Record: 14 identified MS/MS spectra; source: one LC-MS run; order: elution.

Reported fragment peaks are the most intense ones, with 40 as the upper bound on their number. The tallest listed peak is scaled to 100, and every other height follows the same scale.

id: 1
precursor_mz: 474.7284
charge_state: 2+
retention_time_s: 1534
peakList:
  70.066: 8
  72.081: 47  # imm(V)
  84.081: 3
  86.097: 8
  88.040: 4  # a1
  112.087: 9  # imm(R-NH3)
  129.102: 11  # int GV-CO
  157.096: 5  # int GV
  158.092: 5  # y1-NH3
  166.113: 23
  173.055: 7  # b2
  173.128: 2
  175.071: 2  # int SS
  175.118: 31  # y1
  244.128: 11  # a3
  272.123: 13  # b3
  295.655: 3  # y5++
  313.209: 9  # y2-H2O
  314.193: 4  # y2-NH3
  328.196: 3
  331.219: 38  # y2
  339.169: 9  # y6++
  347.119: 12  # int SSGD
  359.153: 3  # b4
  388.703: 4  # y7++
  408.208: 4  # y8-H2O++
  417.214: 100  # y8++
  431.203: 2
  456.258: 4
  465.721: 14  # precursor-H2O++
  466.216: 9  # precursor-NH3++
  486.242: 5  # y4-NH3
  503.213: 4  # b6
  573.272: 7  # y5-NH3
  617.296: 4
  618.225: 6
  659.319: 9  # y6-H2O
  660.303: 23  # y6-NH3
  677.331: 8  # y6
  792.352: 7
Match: DGVSSGDRR 99%

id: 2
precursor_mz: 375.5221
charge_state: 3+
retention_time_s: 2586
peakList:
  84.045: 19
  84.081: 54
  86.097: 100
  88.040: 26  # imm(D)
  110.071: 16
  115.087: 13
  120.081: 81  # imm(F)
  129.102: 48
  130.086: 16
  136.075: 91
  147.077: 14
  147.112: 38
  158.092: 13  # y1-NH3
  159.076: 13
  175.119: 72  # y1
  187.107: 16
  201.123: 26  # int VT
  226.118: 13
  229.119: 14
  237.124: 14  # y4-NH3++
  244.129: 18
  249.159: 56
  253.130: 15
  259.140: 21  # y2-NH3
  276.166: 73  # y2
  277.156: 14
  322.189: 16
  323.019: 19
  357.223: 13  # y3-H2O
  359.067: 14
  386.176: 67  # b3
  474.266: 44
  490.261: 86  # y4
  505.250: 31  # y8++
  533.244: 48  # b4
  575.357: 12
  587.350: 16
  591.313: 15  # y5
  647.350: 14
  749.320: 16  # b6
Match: NRDFTDVTR via the M+1 peak 99%

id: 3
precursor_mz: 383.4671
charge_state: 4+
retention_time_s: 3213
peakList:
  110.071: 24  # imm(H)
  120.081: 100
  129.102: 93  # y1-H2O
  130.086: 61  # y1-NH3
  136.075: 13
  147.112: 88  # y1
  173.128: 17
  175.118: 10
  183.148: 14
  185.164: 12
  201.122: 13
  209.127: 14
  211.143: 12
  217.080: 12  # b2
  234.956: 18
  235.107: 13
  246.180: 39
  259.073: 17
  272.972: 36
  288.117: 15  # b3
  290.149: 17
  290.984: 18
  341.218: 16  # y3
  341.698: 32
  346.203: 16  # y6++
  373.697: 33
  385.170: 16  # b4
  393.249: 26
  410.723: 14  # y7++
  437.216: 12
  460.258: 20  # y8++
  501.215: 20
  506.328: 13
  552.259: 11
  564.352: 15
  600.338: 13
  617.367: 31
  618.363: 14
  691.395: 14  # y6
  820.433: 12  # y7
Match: SEAPLIVEGHRPPK via the M+1 peak 99%

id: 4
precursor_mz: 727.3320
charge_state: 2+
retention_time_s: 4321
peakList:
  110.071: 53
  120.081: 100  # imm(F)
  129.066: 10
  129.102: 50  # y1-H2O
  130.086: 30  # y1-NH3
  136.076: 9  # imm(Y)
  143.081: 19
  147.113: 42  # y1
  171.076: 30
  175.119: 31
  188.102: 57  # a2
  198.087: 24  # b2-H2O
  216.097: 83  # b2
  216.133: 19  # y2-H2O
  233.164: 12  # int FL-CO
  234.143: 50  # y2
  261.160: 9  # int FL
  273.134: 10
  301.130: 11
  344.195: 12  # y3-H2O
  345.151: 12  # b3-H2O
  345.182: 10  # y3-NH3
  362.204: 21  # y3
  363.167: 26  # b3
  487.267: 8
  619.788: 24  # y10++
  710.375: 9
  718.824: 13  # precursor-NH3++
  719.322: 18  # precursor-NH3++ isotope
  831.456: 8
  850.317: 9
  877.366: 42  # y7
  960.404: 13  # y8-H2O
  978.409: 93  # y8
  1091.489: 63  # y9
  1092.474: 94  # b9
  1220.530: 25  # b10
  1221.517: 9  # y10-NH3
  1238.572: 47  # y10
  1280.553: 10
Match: NTFLTSQYDQSK with a sodium ion in place of a proton (+21.982 Da); the site is not settled 90%

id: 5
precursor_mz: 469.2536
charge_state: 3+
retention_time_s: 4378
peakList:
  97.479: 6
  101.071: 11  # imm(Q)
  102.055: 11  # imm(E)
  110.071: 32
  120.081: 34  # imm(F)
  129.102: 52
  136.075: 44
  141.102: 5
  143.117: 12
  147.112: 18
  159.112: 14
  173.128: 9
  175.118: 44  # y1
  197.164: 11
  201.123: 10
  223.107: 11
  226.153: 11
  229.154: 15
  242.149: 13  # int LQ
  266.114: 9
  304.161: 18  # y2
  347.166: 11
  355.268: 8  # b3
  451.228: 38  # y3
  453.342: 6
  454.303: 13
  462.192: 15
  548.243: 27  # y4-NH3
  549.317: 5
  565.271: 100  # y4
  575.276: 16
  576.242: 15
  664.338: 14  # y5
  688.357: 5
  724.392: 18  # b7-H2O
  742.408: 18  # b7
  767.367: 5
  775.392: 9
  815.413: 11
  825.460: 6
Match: KILQN(deam)GSVNFER 85%

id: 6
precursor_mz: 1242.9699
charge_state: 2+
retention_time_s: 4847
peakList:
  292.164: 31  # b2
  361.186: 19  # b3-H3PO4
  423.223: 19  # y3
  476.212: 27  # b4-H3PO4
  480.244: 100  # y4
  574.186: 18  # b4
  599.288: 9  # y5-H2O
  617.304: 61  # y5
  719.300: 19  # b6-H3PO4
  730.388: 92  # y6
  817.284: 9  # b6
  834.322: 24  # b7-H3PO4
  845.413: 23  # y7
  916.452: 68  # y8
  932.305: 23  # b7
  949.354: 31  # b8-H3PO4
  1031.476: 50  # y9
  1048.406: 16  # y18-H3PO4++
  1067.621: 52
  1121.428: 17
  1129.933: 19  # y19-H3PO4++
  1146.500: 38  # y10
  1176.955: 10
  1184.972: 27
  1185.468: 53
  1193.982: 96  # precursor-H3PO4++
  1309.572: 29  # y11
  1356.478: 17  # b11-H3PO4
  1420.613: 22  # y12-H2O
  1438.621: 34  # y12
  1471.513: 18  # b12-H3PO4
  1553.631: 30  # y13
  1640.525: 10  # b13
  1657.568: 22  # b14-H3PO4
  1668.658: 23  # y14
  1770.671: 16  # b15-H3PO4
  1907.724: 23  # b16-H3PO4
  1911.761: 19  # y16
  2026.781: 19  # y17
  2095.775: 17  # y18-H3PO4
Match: KYS(ph)DNEDDEYDDADLHGFEK 99%

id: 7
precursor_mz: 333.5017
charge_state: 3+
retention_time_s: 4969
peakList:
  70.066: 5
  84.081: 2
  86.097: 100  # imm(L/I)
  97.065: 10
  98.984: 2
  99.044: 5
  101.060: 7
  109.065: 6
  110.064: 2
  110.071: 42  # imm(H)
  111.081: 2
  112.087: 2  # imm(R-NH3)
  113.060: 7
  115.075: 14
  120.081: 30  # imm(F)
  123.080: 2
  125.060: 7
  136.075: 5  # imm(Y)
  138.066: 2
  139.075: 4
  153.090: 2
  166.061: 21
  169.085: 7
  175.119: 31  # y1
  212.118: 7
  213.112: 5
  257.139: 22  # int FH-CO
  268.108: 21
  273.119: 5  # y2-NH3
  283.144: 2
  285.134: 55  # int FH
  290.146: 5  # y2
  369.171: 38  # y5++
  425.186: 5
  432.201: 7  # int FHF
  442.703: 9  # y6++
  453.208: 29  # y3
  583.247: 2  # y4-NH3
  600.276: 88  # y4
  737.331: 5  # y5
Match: LFHFYDR via the M+1 peak 99%

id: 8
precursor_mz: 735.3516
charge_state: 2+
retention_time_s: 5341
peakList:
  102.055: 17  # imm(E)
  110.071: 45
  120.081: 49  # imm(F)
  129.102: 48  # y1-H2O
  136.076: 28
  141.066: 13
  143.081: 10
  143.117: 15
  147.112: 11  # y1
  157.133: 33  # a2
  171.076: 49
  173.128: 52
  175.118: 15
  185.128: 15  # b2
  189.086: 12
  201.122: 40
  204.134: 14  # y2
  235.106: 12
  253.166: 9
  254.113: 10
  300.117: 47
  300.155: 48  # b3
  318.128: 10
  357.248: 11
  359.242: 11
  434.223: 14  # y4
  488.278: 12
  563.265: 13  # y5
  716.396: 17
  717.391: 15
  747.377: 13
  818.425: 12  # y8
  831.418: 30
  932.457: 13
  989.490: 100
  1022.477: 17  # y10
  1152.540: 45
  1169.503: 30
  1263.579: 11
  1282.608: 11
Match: IADFGM(ox)AALETEGK via the M+1 peak 99%

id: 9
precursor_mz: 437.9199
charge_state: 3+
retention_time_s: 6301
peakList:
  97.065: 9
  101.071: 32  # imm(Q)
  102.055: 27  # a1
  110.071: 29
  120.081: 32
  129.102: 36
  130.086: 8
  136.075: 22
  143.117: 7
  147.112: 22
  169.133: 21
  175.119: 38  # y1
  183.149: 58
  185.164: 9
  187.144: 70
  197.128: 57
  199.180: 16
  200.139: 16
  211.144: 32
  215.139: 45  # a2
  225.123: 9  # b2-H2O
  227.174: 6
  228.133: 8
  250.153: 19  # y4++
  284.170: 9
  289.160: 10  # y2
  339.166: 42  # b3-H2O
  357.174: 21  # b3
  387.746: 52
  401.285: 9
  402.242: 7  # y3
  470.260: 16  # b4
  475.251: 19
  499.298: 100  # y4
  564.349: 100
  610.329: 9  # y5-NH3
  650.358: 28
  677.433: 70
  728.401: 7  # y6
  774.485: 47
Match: EINLLTQPINR via the M+1 peak 99%

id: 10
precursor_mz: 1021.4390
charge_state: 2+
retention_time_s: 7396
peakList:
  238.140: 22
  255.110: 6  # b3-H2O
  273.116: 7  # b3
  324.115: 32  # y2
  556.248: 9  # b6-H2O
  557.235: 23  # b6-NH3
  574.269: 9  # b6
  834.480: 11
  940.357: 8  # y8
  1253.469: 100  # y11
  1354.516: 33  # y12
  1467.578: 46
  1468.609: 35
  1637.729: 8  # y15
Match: GTNMGILTPSESLGEDDC(mmts)R via the M+1 peak 90%

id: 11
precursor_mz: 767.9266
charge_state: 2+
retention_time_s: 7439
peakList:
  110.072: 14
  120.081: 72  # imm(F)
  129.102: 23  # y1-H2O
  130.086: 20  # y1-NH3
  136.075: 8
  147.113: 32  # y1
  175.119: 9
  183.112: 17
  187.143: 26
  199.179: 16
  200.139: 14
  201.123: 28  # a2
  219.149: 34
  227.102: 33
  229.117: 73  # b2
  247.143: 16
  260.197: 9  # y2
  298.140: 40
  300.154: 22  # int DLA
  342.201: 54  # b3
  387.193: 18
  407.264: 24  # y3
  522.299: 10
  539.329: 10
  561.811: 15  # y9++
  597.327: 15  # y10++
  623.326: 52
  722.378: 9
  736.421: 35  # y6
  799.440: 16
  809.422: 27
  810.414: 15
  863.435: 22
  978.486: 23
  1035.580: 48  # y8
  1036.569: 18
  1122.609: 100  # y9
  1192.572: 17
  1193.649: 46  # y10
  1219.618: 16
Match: IDLASGK(gg)ITDFIK 90%

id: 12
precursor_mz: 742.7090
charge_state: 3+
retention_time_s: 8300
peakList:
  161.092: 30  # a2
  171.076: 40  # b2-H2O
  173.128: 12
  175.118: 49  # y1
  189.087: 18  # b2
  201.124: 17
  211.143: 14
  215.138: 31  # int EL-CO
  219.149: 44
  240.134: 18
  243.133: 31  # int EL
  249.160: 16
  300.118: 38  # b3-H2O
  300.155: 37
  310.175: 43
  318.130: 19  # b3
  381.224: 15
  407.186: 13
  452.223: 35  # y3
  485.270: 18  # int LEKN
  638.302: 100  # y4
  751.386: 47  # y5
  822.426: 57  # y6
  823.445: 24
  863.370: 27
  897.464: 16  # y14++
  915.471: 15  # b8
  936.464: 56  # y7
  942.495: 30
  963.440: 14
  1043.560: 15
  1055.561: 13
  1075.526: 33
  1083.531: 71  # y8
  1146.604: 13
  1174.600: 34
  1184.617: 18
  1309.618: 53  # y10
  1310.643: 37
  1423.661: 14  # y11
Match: TSELLEKNPEFNAIWNYR via the M+2 peak 99%

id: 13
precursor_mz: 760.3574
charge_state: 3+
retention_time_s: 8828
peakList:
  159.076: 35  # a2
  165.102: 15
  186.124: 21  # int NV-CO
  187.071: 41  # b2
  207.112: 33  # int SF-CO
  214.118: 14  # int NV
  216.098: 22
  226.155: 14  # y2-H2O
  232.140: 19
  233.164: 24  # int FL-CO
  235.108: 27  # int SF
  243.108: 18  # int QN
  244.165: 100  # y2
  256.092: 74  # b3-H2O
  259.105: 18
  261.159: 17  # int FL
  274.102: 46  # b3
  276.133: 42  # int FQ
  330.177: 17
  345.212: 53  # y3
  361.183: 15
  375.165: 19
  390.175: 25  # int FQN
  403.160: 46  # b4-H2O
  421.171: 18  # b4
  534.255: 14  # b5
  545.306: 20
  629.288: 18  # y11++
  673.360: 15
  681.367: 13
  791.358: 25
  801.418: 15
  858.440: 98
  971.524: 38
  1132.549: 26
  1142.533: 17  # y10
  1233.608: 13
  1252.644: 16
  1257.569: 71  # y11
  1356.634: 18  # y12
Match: DASFLFQNVN(deam)GNC(mmts)HNLITPK 85%

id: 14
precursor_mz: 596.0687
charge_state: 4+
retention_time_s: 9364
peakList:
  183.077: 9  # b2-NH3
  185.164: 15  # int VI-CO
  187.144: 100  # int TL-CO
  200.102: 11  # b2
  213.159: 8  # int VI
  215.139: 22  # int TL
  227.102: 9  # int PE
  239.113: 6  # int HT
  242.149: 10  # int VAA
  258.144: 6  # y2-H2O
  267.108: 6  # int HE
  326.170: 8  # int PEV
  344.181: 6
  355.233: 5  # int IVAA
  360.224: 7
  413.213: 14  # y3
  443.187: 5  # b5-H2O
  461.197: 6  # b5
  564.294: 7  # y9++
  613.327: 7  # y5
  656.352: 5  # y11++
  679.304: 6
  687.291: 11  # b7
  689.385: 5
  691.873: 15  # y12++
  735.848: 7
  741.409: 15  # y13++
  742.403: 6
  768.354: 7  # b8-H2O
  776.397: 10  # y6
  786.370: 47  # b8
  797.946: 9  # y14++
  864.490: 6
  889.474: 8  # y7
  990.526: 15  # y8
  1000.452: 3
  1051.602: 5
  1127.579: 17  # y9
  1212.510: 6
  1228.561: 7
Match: AQSSSPEVIVAALHTLYSIHEK via the M+1 peak 99%

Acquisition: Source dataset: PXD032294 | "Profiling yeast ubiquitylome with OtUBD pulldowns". Sample: Saccharomyces cerevisiae. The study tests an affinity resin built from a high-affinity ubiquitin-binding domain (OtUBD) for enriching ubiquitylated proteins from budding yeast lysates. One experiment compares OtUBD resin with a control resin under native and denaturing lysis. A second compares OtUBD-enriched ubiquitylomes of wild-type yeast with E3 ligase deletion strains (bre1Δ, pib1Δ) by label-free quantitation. The protease here was trypsin. Acquired on Q Exactive.